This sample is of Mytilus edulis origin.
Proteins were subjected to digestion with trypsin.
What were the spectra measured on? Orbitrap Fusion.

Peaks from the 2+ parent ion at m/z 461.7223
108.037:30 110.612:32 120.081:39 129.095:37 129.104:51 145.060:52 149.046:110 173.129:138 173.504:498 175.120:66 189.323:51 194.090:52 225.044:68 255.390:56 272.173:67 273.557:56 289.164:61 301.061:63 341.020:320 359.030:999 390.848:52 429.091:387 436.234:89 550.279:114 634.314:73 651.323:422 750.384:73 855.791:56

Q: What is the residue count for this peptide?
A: Residues: 8.

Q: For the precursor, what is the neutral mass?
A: A neutral mass of 921.430 Da follows from (m/z − 1.00728) × 2.

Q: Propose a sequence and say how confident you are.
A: DGVTNFNR [0.99]

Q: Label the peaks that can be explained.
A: Imm-F (120.081), a2 (145.060), y1 (175.120), y2 (289.164), y3 (436.234), y4 (550.279), y5 (651.323), y6 (750.384)